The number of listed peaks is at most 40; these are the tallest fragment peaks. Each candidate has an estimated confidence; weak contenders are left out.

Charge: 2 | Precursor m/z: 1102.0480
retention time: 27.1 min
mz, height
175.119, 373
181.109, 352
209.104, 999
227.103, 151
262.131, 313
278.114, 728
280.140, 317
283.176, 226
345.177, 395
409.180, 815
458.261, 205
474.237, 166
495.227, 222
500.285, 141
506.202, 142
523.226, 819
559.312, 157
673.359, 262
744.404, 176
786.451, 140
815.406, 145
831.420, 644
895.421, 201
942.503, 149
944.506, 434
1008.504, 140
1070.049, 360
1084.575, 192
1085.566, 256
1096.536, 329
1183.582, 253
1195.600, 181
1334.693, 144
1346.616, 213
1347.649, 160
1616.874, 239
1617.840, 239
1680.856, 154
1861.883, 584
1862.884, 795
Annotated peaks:
209.104 b2+
523.226 b5+
409.180 b4+
831.420 y8-CH4SO+
944.506 y9-CH4SO+
345.177 y3-CH4SO+
1070.049 prec-CH4SO++
181.109 a2+
280.140 b3+
262.131 b3-H2O+
1616.874 y15-CH4SO+
283.176 internal-PGK
458.261 y4-CH4SO+
895.421 y8+
559.312 y5-CH4SO+
1680.856 y15+
1334.693 y12-CH4SO+
506.202 b5-NH3+
1008.504 y9+
Best hit: HAAENPGKYNILGTNTIM(ox)DK
Estimated confidence: fairly high, 90%
Runners-up: none found
Modified residues: oxidation on M18; Calculated mass: 2202.0739 Da; Intensity explained: 55%; Backbone bonds with an ion: 6 of 19; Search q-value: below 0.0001; Protein match: Heterogeneous nuclear ribonucleoprotein U (HNRNPU, Q00839); Protein positions: 517-536; Organism: Homo sapiens; Stretches of unproven order: H1-A2, P6-I11, G13-K20

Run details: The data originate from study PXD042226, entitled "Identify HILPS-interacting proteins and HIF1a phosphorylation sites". Organism: Homo sapiens. Conditions of this sample: material: in vitro kinase reaction (recombinant GST-HIF1a); treatment: kinase: PLK1 T210D (active). Protein cleavage by trypsin. For these measurements the instrument was Q Exactive and fragmentation was done by HCD.